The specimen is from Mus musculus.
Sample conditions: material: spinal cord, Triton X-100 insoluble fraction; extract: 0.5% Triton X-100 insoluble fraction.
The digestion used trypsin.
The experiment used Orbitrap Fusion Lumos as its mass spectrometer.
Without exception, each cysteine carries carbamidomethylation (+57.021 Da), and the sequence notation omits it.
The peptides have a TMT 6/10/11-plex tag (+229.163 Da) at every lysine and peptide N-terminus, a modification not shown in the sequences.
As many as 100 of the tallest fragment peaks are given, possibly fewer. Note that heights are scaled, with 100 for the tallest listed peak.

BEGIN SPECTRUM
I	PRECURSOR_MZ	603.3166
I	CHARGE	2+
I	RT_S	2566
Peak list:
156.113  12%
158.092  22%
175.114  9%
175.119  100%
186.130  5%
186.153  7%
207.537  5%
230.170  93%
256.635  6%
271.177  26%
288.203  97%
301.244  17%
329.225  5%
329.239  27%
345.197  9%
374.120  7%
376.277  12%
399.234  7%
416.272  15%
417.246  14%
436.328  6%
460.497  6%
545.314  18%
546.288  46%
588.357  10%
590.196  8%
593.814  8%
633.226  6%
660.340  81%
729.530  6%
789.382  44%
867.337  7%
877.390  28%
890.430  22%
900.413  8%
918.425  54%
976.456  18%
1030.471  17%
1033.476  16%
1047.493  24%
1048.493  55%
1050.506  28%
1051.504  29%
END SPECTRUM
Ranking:
#1 VSEDEELR [0.99]
Modifications: only the fixed ones | Calculated mass: 1204.6138 Da | Mass error: +4.0 ppm | Explained intensity: 70% | Source protein: Tudor and KH domain-containing protein (Tdrkh, Q80VL1) | Residues: 194-201 | Measured neutral mass: 1204.619 Da
Peak labels:
175.12 y1
288.20 y2
417.25 y3
546.29 y4
877.39 y7
329.24 b1
416.27 b2
545.31 b3
660.34 b4
789.38 b5
918.43 b6
158.09 y1-NH3
271.18 y2-NH3
399.23 y3-H2O
900.41 b6-H2O
301.24 a1
890.43 a6
374.12 int(EDE)
230.17 intact tag